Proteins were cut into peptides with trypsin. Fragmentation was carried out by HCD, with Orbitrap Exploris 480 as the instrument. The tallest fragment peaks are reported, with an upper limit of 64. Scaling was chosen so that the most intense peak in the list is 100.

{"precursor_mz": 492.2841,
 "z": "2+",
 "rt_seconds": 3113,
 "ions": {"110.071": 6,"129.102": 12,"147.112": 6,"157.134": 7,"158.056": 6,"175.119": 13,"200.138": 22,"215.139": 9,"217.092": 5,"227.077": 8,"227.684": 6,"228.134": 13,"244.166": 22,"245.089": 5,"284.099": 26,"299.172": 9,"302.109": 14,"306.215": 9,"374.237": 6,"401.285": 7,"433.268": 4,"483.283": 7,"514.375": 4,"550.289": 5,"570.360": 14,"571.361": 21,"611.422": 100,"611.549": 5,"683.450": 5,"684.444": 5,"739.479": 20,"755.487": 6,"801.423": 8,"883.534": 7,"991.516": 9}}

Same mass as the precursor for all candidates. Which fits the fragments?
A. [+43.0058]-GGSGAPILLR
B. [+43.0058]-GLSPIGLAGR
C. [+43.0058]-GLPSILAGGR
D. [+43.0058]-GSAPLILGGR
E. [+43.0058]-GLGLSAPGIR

Best fit: A
Matched b and y ion counts: 10 for A, 2 for B, 2 for C, 2 for D and 2 for E.

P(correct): 0.90
Assignments: 158.056 b2 | 175.119 y1 | 217.092 a3 | 227.077 b3-18 | 245.089 b3 | 284.099 b4-18 | 302.109 b4 | 306.215 y5^2 | 401.285 y3 | 433.268 y9-18^2 | 483.283 parent-18^2 | 514.375 y4 | 611.422 y5 | 739.479 y7 | 883.534 y9